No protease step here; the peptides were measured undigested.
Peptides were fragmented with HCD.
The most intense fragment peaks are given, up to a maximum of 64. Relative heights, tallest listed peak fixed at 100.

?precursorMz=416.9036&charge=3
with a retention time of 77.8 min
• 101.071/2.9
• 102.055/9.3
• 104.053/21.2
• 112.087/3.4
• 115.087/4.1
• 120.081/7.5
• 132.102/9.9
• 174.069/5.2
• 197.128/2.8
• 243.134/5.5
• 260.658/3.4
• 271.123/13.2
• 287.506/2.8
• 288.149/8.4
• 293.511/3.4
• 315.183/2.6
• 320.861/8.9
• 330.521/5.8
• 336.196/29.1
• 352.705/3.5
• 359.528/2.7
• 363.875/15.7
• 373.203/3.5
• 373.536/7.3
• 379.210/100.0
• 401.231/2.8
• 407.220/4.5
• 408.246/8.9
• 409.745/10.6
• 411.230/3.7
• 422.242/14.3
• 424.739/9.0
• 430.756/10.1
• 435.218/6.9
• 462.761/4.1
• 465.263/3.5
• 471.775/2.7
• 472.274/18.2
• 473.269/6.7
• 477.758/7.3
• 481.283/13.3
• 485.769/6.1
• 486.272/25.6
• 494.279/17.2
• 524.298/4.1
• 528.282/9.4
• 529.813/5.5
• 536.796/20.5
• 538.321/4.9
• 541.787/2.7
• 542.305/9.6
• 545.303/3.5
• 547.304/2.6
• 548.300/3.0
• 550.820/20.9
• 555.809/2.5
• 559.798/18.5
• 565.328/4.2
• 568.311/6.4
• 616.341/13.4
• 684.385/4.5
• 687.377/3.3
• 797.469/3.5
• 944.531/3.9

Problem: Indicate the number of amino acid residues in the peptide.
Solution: The peptide has 9 residues.

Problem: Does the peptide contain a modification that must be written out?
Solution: No, nothing to report.

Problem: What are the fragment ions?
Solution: 132.102 = y1, 545.303 = y4, 481.283 = y7²⁺, 288.149 = b2, 435.218 = b3, 548.300 = b4, 352.705 = b5²⁺, 430.756 = b6²⁺, 243.134 = y2-H2O, 528.282 = y4-NH3, 684.385 = y5-NH3, 797.469 = y6-NH3, 944.531 = y7-NH3, 472.274 = y7-H2O²⁺, 550.820 = y8-NH3²⁺, 271.123 = b2-NH3, 687.377 = b5-NH3, 422.242 = b6-NH3²⁺, 486.272 = b7-NH3²⁺, 407.220 = a3, 411.230 = parent-NH3³⁺, 101.071 = immonium Q, 102.055 = immonium E, 104.053 = immonium M, 112.087 = immonium R-NH3, 120.081 = immonium F

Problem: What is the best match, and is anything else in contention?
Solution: MRFLRRQEL
Reliability: 0.99

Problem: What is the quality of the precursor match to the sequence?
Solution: Theory gives m/z 416.9046; the error is then -2.5 ppm.

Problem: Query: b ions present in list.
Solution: b2, b3, b4, b5 and b6.

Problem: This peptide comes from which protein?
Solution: Serine/threonine-protein kinase 10 (STK10, O94804), residues 558 to 566.